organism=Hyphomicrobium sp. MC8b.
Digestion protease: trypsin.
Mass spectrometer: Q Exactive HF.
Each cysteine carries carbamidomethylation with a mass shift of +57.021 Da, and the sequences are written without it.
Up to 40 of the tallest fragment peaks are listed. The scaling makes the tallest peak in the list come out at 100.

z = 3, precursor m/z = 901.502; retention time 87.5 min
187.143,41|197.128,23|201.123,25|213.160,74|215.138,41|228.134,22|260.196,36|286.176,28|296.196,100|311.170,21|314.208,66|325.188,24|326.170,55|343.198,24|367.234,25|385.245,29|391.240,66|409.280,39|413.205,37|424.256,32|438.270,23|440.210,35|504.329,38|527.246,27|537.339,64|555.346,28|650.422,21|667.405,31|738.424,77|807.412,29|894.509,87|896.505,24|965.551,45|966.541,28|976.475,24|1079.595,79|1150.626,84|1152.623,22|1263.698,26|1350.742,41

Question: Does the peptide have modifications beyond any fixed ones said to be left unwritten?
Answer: No modifications to list.

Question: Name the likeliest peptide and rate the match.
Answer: VITIAGISPLDNSASLANAGVAYIMLK, 99%

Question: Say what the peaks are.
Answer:
m/z 187.143: internal IT-CO
m/z 197.128: internal IT-H2O
m/z 201.123: internal IS
m/z 213.160: b2+
m/z 215.138: internal IT
m/z 228.134: internal AGV
m/z 260.196: y2+
m/z 286.176: internal TIA
m/z 296.196: b3-H2O+
m/z 314.208: b3+
m/z 326.170: internal PLD
m/z 343.198: internal TIAG
m/z 391.240: y3+
m/z 409.280: b4-H2O+
m/z 413.205: internal SPLD
m/z 504.329: y4+
m/z 527.246: internal PLDNS
m/z 537.339: b6-H2O+
m/z 555.346: b6+
m/z 650.422: b7-H2O+
m/z 738.424: y6+
m/z 894.509: y8+
m/z 965.551: y9+
m/z 1079.595: y10+
m/z 1150.626: y11+
m/z 1263.698: y12+
m/z 1350.742: y13+

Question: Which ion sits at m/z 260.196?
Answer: The ion observed at m/z 260.196 is y2+. It represents the last 2 residues (LK), charge 1+.

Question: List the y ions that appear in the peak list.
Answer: y2, y3, y4, y6, y8, y9, y10, y11, y12 and y13.

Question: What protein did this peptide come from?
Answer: Efflux pump membrane transporter (SAMN04488557_2343, A0A1I7NIM2, Hyphomicrobium facile), residues 605 to 631 (not unique: other genes encoding it, 1).